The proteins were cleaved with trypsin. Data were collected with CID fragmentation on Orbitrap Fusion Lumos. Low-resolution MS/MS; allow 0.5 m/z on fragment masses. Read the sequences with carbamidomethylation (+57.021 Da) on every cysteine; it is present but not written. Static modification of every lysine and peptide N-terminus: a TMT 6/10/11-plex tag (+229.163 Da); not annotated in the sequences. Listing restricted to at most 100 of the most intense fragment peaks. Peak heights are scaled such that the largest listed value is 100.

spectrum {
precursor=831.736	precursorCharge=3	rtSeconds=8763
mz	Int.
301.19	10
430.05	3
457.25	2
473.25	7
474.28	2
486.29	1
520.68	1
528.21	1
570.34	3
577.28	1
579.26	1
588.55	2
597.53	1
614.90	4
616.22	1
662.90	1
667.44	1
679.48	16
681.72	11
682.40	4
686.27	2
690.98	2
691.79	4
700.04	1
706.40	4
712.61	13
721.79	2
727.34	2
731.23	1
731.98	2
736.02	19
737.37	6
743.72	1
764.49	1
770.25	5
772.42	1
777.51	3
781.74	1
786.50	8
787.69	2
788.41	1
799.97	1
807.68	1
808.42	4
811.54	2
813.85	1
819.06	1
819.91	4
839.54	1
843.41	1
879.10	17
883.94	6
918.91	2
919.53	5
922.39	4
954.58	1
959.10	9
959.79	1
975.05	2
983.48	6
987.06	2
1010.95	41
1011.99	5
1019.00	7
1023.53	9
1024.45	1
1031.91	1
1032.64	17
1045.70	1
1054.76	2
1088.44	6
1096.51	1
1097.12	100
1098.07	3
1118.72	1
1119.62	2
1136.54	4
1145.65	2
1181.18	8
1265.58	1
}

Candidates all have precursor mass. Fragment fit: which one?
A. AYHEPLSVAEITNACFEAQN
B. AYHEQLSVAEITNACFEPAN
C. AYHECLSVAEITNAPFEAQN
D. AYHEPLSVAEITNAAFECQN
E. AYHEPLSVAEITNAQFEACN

B fits best. Matches (b and y ions) = 5 for A, 22 for B, 3 for C, 5 for D and 5 for E.

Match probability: 0.98
Peak identities:
737.37 y6
808.42 y7
922.39 y8
1023.53 y9
1136.54 y10
614.90 b9++
679.48 b10++
736.02 b11++
786.50 b12++
879.10 b14++
959.10 b15++
1032.64 b16++
1145.65 b18++
1181.18 b19++
777.51 b12-H2O++
1097.12 y19++ or b17++
1024.45 y9 iso1